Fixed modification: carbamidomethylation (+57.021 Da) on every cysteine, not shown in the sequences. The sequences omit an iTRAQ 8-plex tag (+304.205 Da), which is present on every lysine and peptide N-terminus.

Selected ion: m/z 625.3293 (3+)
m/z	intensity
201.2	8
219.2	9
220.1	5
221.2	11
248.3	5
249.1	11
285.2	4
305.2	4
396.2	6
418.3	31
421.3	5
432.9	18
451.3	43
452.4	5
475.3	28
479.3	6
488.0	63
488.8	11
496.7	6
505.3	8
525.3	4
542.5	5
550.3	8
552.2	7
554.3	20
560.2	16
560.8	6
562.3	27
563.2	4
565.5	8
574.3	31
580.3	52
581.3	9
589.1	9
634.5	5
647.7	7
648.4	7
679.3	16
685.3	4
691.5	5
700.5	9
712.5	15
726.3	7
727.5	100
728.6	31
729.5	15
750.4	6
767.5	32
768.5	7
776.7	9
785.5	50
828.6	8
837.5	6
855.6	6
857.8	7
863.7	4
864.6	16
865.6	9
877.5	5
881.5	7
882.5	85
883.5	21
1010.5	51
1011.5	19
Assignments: y3 727.5 | b5 882.5 | y5-H2O 2+ 488.0 | y2 580.3 | b6 1010.5 | y1 451.3 | b4 767.5 | y3 iso1 728.6 | b7 2+ 574.3 | b1 418.3 | y2-H2O 562.3 | b5 iso1 883.5 | y6 2+ 554.3 | b6 iso1 1011.5 | b5-H2O 2+ or y4 2+ 432.9 | y4 864.6 | b9 2+ 712.5 | y2 iso1 581.3 | y4 iso1 865.6 | b2 505.3 | b7-H2O 2+ 565.5 | b4 iso1 768.5 | y1 iso1 452.4 | y2-H2O iso1 563.2 | y8 2+ 685.3
Leading candidate: ISFDDQHFEK
Posterior probability: 0.90
Alternatives: n/a
Modified residues: only the fixed ones
Error: -9.1 ppm
Precursor neutral mass: 1872.966 Da
Order not shown by the fragments: F3-D4

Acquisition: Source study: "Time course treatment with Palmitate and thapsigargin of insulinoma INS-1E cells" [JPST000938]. This one is from Rattus rattus. For digestion, trypsin was used. Instrument and fragmentation method: LTQ Orbitrap Velos, CID. The fragment scans are low resolution (about ±0.5 m/z).